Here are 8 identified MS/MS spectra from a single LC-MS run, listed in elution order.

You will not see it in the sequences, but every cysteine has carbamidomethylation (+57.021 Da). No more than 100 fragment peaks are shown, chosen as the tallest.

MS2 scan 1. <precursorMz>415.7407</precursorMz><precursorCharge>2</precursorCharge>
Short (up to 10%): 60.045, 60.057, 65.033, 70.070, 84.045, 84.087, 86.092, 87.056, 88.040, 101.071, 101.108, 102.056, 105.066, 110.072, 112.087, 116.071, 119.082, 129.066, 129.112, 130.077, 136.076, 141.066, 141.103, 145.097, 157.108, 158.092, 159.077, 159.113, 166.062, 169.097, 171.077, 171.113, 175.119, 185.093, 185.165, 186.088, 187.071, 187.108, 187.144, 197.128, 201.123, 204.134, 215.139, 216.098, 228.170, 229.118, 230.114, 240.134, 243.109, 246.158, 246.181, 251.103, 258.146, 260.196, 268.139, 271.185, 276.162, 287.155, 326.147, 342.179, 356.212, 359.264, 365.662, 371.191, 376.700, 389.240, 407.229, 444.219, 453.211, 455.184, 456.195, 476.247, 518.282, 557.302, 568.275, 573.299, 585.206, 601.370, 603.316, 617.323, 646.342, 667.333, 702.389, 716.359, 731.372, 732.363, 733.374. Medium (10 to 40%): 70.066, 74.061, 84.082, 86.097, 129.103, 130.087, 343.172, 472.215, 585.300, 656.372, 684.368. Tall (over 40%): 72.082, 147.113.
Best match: RADELVK - 0.90
Monoisotopic mass: 829.4658 Da
Explained peaks: [(72.082, "Imm-V"), (147.113, "y1"), (585.300, "b5"), (86.097, "Imm-L/I"), (472.215, "b4"), (130.087, "y1-NH3"), (129.103, "y1-H2O"), (84.082, "Imm-K-NH3"), (656.372, "a6"), (343.172, "b3"), (684.368, "b6"), (246.181, "y2"), (84.045, "Imm-E-H2O"), (102.056, "Imm-E"), (557.302, "a5"), (159.077, "int AD-CO"), (88.040, "Imm-D"), (326.147, "b3-NH3"), (444.219, "a4"), (359.264, "y3"), (101.108, "Imm-K"), (228.170, "y2-H2O"), (112.087, "Imm-R-NH3"), (568.275, "b5-NH3"), (129.112, "a1"), (455.184, "b4-NH3"), (187.071, "int AD"), (407.229, "p-NH3++")]

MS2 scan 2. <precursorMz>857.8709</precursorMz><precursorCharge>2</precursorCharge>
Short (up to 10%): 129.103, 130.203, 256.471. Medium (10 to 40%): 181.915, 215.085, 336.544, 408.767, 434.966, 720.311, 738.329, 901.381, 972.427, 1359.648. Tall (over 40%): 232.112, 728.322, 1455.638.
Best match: CVPGSNQAYSSSNSEK - 0.90
Monoisotopic mass: 1713.7264 Da
Explained peaks: [(232.112, "a2"), (728.322, "y14++"), (1455.638, "y14"), (720.311, "y7-H2O"), (972.427, "y9"), (738.329, "y7"), (129.103, "y1-H2O")]

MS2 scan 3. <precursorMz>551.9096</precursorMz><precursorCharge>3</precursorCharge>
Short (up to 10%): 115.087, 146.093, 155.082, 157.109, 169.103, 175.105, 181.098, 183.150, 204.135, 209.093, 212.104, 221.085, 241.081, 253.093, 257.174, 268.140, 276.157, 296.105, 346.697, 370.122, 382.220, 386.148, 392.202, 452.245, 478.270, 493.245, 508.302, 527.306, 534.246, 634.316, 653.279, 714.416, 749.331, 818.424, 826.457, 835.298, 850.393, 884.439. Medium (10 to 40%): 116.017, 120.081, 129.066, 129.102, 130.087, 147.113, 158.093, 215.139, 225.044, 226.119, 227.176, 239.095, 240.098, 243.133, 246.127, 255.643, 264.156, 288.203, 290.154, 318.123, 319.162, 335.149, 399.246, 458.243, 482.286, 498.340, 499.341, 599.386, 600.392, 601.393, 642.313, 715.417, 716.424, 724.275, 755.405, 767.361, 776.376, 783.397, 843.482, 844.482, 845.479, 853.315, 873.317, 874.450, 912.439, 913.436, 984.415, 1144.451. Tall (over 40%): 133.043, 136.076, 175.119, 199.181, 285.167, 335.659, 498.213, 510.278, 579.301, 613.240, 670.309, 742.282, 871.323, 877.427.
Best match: RQPQCLEEDYCR - 0.99
Monoisotopic mass: 1652.7035 Da
Explained peaks: [(510.278, "b4"), (871.323, "y6"), (742.282, "y5"), (498.213, "y3"), (670.309, "b5"), (285.167, "b2"), (175.119, "y1"), (613.240, "y4"), (133.043, "Imm-C(cam)"), (136.076, "Imm-Y"), (335.659, "b5++"), (853.315, "y6-H2O"), (255.643, "b4++"), (642.313, "a5"), (335.149, "y2"), (984.415, "y7"), (318.123, "y2-NH3"), (226.119, "int QP"), (783.397, "b6"), (724.275, "y5-H2O"), (482.286, "a4"), (158.093, "y1-NH3"), (243.133, "int LE"), (913.436, "b7 M+1"), (1144.451, "y8"), (912.439, "b7"), (215.139, "int LE-CO"), (157.109, "y1-H2O"), (268.140, "b2-NH3"), (257.174, "a2"), (653.279, "b5-NH3"), (392.202, "b6++"), (884.439, "a7"), (386.148, "int PQC"), (382.220, "b3")]

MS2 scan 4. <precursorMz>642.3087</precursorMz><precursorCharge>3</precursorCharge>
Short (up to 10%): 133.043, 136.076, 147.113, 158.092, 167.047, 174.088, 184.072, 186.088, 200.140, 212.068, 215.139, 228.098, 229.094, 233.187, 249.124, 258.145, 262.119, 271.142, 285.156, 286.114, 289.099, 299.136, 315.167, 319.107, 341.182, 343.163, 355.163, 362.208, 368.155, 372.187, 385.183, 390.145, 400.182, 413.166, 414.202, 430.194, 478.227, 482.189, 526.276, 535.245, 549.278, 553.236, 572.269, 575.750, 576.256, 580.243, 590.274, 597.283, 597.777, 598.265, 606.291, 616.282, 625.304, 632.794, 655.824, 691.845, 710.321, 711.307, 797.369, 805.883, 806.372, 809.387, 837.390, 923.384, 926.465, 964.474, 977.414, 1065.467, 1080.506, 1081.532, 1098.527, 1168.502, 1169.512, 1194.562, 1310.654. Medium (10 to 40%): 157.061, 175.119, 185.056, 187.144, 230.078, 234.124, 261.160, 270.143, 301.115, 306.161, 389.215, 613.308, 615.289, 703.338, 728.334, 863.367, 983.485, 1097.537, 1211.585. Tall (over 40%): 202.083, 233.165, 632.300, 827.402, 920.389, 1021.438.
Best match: SNIDNAVNNGVVDSHNQK - 0.99
Monoisotopic mass: 1923.9035 Da
Explained peaks: [(202.083, "b2"), (827.402, "y7"), (728.334, "y6"), (613.308, "y5"), (1211.585, "y11"), (301.115, "int DNA"), (983.485, "y9"), (185.056, "b2-NH3"), (389.215, "y3"), (1097.537, "y10"), (343.163, "int NID"), (655.824, "y12++"), (526.276, "y4"), (606.291, "y11++"), (1194.562, "y11-NH3"), (549.278, "y10++"), (805.883, "y15++"), (285.156, "int NAV"), (926.465, "y8"), (286.114, "int NNG"), (174.088, "a2"), (414.202, "y7++"), (797.369, "y15-NH3++"), (809.387, "y7-H2O"), (271.142, "int NGV"), (1098.527, "b11"), (597.777, "y11-NH3++"), (400.182, "int DNAV"), (413.166, "b4-NH3"), (315.167, "b3"), (1080.506, "b11-H2O"), (430.194, "b4"), (147.113, "y1"), (711.307, "y6-NH3"), (385.183, "int VNNG"), (597.283, "y11-H2O++"), (184.072, "b2-H2O"), (1310.654, "y12"), (372.187, "y3-NH3"), (258.145, "y2-NH3"), (710.321, "y6-H2O")]
Apparently also in the isolation window: IFTGCAPGSTDR (2+, m/z 641.30): y1 175.119, b2 261.160, b3 362.208, y4 478.227, y5 535.245, y6 632.300, y7 703.338, y8 863.367, y9 920.389, y10 1021.438, y11 1168.502

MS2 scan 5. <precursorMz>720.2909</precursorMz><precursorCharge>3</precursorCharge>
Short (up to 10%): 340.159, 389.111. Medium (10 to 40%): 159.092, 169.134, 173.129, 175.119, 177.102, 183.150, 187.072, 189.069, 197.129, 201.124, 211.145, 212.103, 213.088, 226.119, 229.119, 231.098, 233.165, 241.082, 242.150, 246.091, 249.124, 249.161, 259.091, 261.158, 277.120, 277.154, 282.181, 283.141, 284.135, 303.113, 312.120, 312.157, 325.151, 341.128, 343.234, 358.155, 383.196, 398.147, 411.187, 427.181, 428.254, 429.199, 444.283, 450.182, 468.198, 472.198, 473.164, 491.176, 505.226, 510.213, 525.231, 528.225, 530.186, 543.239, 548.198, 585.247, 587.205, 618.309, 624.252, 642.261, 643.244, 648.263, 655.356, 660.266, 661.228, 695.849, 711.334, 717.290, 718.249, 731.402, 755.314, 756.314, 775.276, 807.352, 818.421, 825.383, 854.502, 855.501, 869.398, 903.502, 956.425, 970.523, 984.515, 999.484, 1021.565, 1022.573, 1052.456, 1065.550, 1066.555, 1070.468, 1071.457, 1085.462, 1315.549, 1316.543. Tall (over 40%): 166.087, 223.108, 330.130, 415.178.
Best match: EEAVGGPAGGMGGMGGMGGMGGMGF - 0.99
Monoisotopic mass: 2157.8410 Da
Explained peaks: [(166.087, "y1"), (223.108, "y2"), (330.130, "b3"), (246.091, "int GGM"), (303.113, "int GGMG"), (312.120, "b3-H2O"), (1070.468, "b13"), (259.091, "b2"), (825.383, "b10"), (241.082, "b2-H2O"), (231.098, "a2"), (283.141, "int GGPA"), (525.231, "b6-H2O"), (956.425, "b11"), (711.334, "b8"), (1052.456, "b13-H2O"), (411.187, "b4-H2O"), (1316.543, "b16 M+1"), (429.199, "b4"), (212.103, "int GGP"), (468.198, "y5"), (226.119, "int GPA"), (807.352, "b10-H2O"), (1315.549, "b16"), (543.239, "b6")]

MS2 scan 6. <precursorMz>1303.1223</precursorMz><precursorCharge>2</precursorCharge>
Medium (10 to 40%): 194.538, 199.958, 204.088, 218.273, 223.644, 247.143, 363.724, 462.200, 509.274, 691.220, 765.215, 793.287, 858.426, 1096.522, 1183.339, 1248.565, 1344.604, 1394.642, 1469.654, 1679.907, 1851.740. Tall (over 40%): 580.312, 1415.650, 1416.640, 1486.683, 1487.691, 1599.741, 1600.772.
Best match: VFANEMNSLIAATEQNYEATNFK - 0.90
Monoisotopic mass: 2604.2166 Da
Explained peaks: [(1486.683, "y13"), (1415.650, "y12"), (1599.741, "y14"), (580.312, "y5"), (1344.604, "y11"), (1469.654, "y13-NH3"), (509.274, "y4"), (462.200, "int FANE"), (247.143, "b2"), (1096.522, "y9-H2O")]

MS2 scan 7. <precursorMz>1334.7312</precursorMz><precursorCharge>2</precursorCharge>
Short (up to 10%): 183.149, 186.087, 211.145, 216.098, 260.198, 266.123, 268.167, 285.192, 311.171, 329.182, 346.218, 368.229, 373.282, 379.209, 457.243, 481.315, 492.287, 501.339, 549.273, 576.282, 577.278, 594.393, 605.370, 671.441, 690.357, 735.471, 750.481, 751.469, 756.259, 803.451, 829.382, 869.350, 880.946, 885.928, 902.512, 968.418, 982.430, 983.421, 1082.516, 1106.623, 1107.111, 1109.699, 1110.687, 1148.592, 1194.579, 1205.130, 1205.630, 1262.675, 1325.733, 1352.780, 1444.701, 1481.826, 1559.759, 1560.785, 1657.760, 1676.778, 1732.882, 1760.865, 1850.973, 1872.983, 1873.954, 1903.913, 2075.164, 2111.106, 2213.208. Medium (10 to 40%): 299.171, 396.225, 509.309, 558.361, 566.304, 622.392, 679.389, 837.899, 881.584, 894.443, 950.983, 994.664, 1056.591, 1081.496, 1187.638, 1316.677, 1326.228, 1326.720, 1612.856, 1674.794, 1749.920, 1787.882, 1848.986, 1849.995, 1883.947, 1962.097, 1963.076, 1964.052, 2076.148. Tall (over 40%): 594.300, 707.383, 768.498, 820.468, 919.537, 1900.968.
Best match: NTIQHILVHMENEDILPLGQILK - 0.99
Monoisotopic mass: 2667.4418 Da
Explained peaks: [(768.498, "y7"), (1900.968, "b16"), (707.383, "b6"), (594.300, "b5"), (820.468, "b7"), (919.537, "b8"), (1749.920, "y15"), (396.225, "int PLGQ"), (1326.720, "p-NH3++ M+1"), (509.309, "int PLGQI"), (558.361, "y5"), (1674.794, "b14"), (837.899, "b14++"), (1787.882, "b15"), (881.584, "y8"), (1056.591, "b9"), (1849.995, "y16 M+1"), (622.392, "int PLGQIL"), (950.983, "b16++"), (566.304, "a5"), (894.443, "b15++"), (1848.986, "y16"), (994.664, "y9"), (1612.856, "y14"), (1326.228, "p-NH3++"), (299.171, "int LGQ"), (679.389, "a6"), (1883.947, "b16-NH3"), (1187.638, "b10"), (1316.677, "b11"), (216.098, "b2"), (1205.630, "b21++ M+1"), (457.243, "b4"), (1481.826, "y13"), (373.282, "y3"), (1148.592, "b20++"), (1352.780, "y12"), (211.145, "int LP"), (183.149, "int LP-CO"), (186.087, "int GQ"), (803.451, "b7-NH3"), (379.209, "int IQH"), (2075.164, "y18"), (1559.759, "b13"), (260.198, "y2"), (501.339, "y4"), (902.512, "b8-NH3"), (690.357, "b6-NH3"), (577.278, "b5-NH3"), (311.171, "b3-H2O"), (329.182, "b3"), (1106.623, "y19++"), (2111.106, "b18"), (1325.733, "p-H2O++"), (1109.699, "y10"), (268.167, "int PLG"), (829.382, "b14-NH3++"), (885.928, "b15-NH3++"), (751.469, "y7-NH3"), (266.123, "int QH"), (1657.760, "b14-NH3"), (1205.130, "b21++"), (671.441, "y6"), (1732.882, "y15-NH3")]

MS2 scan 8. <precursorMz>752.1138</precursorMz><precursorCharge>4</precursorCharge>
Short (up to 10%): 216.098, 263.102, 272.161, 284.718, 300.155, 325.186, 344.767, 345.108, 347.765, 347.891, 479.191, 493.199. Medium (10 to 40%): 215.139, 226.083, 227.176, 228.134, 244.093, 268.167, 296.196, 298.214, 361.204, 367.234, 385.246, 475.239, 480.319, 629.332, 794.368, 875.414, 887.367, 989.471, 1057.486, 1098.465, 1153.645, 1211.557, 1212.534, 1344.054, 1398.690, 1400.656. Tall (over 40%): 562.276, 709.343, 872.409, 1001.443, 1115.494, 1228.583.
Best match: ALLSLATSSGSFDGGDQGLLNEYFSNWR - 0.90
Monoisotopic mass: 3004.4203 Da
Explained peaks: [(709.343, "y5"), (872.409, "y6"), (1115.494, "y8"), (1228.583, "y9"), (562.276, "y4"), (1001.443, "y7"), (1098.465, "y8-NH3"), (367.234, "b4-H2O"), (1398.690, "y11"), (385.246, "b4"), (298.214, "b3"), (244.093, "int DQ"), (475.239, "y3"), (1211.557, "y9-NH3"), (228.134, "int LN"), (227.176, "int LL"), (361.204, "y2"), (480.319, "b5-H2O"), (272.161, "int SLA"), (216.098, "int DQ-CO"), (263.102, "int FD"), (345.108, "int DGGD")]

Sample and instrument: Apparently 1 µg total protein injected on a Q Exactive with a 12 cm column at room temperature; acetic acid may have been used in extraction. The digest was prepared with trypsin. Fragmentation by HCD.